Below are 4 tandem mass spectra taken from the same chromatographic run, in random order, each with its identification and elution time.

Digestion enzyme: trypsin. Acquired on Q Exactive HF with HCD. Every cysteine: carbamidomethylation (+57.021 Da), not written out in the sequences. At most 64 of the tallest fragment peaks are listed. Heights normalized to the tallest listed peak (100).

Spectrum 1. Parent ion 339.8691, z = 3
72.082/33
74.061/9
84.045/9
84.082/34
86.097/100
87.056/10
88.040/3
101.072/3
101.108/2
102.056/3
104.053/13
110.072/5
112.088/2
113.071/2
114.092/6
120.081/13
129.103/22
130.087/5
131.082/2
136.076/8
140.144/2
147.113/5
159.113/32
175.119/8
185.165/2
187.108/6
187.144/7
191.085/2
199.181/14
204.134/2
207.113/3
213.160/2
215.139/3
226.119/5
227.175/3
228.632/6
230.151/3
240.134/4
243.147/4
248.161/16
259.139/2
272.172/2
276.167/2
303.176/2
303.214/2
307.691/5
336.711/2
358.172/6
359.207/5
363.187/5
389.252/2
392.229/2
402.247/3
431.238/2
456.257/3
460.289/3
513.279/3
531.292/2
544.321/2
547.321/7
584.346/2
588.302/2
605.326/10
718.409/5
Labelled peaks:
72.082 imm(V)
74.061 y(1)^2+
84.082 imm(K-NH3)
86.097 imm(L/I)
87.056 imm(N)
88.040 imm(D)
101.108 imm(K)
129.103 y(1)-H2O
130.087 y(1)-NH3
147.113 y(1)
159.113 a(2)
185.165 internal VL-CO
187.108 b(2)
199.181 internal LI-CO
213.160 internal VL
227.175 internal LI
230.151 y(2)-H2O
243.147 internal NK
248.161 y(2)
358.172 internal NKD
363.187 y(3)
588.302 y(5)-NH3
605.326 y(5)
718.409 y(6)
ID: SVLINKDTK
Match probability: 99%
Retention time: 17.1 min

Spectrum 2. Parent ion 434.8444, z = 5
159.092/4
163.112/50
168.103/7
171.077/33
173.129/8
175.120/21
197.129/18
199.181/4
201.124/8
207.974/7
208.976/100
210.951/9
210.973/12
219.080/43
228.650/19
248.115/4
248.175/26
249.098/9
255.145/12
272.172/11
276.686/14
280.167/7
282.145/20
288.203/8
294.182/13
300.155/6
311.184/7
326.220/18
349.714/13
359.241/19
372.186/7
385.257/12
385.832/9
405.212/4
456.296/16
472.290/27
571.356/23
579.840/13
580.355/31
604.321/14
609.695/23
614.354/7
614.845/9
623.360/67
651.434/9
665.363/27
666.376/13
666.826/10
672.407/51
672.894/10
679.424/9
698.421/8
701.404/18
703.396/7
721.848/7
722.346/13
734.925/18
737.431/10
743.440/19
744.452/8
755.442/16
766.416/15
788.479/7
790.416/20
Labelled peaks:
175.120 y(1)
219.080 a(2)
228.650 y(4)^2+
288.203 y(2)
311.184 internal PGR
359.241 y(3)
456.296 y(4)
579.840 y(10)^2+
580.355 internal PGRLVG
609.695 y(17)^3+
614.354 y(11)-H2O^2+
614.845 y(11)-NH3^2+
623.360 y(11)^2+
672.894 y(12)^2+
701.404 y(13)^2+
788.479 y(7)
ID: DMPGRLVGVSVDRFGKPALR
Match probability: 99%
Retention time: 48.5 min

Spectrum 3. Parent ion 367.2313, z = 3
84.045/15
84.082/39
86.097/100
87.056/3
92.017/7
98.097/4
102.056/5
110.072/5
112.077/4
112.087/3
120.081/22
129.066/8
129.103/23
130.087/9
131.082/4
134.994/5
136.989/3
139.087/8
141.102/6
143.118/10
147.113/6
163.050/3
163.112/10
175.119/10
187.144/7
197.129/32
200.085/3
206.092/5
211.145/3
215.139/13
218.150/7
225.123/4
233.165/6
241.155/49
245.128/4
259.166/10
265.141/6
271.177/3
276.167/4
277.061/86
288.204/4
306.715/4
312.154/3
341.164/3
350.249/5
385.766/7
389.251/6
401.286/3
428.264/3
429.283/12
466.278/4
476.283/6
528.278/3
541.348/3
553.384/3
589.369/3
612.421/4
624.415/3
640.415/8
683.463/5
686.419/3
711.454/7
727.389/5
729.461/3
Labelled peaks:
84.045 imm(E-H2O)
84.082 imm(K-NH3)
86.097 imm(L/I)
102.056 a(1)
112.087 imm(R-NH3)
129.103 y(1)-H2O
130.087 y(1)-NH3
147.113 y(1)
215.139 a(2)
218.150 y(2)
225.123 b(2)-H2O
312.154 b(3)-H2O
350.249 y(6)^2+
385.766 y(7)^2+
428.264 internal SAIR
429.283 y(8)^2+
ID: EISAIRLVAK
Match probability: 99%
Retention time: 38.9 min

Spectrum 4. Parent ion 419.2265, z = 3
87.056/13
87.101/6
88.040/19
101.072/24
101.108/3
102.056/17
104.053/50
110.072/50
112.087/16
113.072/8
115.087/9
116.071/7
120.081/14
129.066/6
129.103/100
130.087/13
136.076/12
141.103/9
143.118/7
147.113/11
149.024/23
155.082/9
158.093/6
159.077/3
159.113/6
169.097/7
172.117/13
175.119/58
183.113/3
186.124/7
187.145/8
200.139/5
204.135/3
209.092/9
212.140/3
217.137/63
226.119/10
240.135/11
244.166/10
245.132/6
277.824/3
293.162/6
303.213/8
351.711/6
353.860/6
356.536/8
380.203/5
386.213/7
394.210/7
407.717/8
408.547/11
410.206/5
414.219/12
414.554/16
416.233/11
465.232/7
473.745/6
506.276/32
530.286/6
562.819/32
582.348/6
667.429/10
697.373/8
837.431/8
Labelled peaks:
88.040 imm(D)
101.108 imm(K)
104.053 imm(M)
110.072 imm(H)
112.087 imm(R-NH3)
158.093 y(1)-NH3
175.119 y(1)
217.137 a(2)
245.132 b(2)
303.213 y(2)
506.276 y(9)^2+
562.819 y(10)^2+
582.348 y(5)
697.373 y(6)
ID: MLTGRDAAHKR
Match probability: 99%
Retention time: 11.1 min